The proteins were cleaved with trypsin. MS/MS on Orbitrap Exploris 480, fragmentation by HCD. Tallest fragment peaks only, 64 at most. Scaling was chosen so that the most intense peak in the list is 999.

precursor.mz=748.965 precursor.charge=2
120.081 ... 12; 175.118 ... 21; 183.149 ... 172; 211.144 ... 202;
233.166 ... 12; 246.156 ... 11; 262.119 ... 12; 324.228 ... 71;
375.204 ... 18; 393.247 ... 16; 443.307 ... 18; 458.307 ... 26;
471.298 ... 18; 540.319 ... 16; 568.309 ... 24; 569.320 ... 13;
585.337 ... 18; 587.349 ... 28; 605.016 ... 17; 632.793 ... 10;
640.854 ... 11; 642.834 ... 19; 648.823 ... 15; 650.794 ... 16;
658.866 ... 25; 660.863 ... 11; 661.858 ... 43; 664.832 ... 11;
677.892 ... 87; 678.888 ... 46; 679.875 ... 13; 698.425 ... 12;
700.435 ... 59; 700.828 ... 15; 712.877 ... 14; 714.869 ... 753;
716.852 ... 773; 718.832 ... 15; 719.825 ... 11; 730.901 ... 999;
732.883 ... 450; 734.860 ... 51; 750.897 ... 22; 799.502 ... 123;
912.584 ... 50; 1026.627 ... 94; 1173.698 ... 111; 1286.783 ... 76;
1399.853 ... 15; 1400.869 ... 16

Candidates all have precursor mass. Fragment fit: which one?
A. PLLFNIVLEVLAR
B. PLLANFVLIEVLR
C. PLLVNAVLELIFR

Answer: A
Tally of matched b and y ions: 16 for A, 8 for B and 8 for C.

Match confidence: 99%
Peak labels:
F immonium	120.081
y1	175.118
a2	183.149
b2	211.144
y2	246.156
b3	324.228
internal-LFN	375.204
y4	458.307
b4	471.298
b5-NH3	568.309
b5	585.337
y5	587.349
b6	698.425
y6	700.435
y7	799.502
y8	912.584
y9	1026.627
y10	1173.698
y11	1286.783
y12	1399.853
y12 iso1	1400.869